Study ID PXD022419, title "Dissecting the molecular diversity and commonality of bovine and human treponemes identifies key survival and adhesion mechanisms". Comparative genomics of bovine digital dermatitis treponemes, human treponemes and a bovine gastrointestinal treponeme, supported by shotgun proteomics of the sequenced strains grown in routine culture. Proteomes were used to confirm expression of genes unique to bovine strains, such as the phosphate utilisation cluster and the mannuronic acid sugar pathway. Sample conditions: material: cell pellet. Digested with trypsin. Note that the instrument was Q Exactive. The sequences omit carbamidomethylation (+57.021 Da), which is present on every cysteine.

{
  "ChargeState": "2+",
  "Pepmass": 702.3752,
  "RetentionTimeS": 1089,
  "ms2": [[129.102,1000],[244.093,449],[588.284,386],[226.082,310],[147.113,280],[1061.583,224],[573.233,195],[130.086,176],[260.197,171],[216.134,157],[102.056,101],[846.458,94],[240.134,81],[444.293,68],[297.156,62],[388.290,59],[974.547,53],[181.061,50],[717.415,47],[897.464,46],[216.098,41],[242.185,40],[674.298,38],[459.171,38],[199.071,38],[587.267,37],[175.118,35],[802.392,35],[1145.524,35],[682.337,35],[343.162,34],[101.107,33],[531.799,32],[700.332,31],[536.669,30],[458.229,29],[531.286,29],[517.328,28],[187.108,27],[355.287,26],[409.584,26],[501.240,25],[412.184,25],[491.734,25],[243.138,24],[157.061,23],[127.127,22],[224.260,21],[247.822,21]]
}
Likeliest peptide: ENVSKEEAEKIK - firm, 99%
Calculated monoisotopic mass: 1402.7304 Da; Mass error: +3.9 ppm; Bond coverage: 9 of 11; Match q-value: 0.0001; Order not shown by the fragments: E1-N2, E7-A8
Interpreted peaks: immonium K = 101.107 | a1 = 102.056 | y1-H2O = 129.102 | y1-NH3 = 130.086 | y1 = 147.113 | internal-VS = 187.108 | a2 = 216.098 | internal-SK = 216.134 | b2-H2O = 226.082 | y2-H2O = 242.185 | b2 = 244.093 | y2 = 260.197 | b3 = 343.162 | y3 = 388.290 | b4-H2O = 412.184 | internal-EEAE = 459.171 | y4 = 517.328 | y9(2+) = 531.286 | y6 = 717.415 | y7 = 846.458 | y8 = 974.547 | y9 = 1061.583